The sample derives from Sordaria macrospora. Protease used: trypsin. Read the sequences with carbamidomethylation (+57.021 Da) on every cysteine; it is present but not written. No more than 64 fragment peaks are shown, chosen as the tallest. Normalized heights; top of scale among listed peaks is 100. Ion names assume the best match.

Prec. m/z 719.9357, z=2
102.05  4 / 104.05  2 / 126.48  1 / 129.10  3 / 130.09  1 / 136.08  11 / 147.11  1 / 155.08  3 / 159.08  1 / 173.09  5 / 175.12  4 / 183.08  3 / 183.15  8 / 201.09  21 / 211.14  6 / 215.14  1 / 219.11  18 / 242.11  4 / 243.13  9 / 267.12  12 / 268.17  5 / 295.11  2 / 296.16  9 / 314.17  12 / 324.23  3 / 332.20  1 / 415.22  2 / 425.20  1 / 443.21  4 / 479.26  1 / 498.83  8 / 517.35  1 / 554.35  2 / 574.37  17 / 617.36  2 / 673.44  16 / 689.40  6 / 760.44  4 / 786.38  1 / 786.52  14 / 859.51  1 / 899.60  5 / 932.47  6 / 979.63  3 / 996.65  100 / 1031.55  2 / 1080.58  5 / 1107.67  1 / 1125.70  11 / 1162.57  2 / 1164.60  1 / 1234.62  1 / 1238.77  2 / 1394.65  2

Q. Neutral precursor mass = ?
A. 1437.857 Da. Working: subtract the proton mass 1.00728 from the m/z, then multiply by 2.

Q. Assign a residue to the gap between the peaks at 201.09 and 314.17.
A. Between the peaks lies a gap of 113.08, matching leucine or isoleucine (L/I), for which the residue mass is 113.08.

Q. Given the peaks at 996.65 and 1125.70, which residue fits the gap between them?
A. The peaks are 129.05 apart, matching glutamate (E) with residue mass 129.04.

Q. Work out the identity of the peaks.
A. 175.12 = y1+ +R | 517.35 = y4+ +TLK | 574.37 = y5+ +G | 673.44 = y6+ +V | 786.52 = y7+ +L | 899.60 = y8+ +L | 996.65 = y9+ +P | 498.83 = y9++ | 1125.70 = y10+ +E | 1238.77 = y11+ +L | 201.09 = b2+ +EA | 314.17 = b3+ +L | 443.21 = b4+ +E | 979.63 = y9-NH3+ | 554.35 = y10-H2O++ | 183.08 = b2-H2O+ | 296.16 = b3-H2O+ | 425.20 = b4-H2O+ | 102.05 = a1+ | 173.09 = a2+ | 415.22 = a4+ | 183.15 = PL-CO internal | 211.14 = PL internal | 215.14 = TL internal | 243.13 = LE internal | 324.23 = PLL internal

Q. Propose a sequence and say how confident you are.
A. EALEPLLVGTLKR, probability 99%
Probably mixed in: SATVGYVAPIFQGK, 2+, precursor 719.39. Ions: 147.11 = y1+ | 159.08 = b2+ | 479.26 = y4+ | 689.40 = y6+ | 760.44 = y7+ | 859.51 = y8+